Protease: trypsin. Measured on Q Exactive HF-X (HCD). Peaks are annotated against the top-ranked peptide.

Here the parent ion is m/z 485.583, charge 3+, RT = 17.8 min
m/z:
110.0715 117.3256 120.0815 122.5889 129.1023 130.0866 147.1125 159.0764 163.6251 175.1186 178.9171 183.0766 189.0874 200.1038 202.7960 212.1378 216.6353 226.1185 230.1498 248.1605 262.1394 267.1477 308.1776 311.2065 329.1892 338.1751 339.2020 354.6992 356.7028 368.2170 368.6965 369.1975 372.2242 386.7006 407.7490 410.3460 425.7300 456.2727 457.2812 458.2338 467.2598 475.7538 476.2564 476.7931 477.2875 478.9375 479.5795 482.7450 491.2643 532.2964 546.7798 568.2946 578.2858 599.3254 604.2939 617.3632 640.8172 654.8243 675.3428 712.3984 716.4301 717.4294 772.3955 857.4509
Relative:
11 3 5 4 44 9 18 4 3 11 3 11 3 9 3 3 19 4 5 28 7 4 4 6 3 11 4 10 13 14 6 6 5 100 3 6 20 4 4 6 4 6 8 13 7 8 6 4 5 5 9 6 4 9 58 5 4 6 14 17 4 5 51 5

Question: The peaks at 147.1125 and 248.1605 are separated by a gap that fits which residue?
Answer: Here the gap is 101.0480, a match for threonine (T) with its residue mass of 101.0477.

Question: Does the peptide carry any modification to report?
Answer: No.

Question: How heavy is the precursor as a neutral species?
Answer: 1453.727 Da, obtained as 3 × (m/z − 1.00728).

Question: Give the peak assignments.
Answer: b11^2 = 604.2939 | y1-H2O = 129.1023 | y2 = 248.1605 | b7^2 = 425.7300 | y1 = 147.1125 | b6^2 = 368.2170 | y1-NH3 = 130.0866 | b10^2 = 546.7798 | parent-H2O^3 = 479.5795 | b12^2 = 654.8243 | y2-H2O = 230.1498

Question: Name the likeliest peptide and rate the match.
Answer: LRRPPDDGGQDTK
Match confidence: 99%

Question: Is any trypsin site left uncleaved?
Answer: 1 in total, after R2.

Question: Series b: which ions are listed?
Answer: b6, b7, b10, b11 and b12.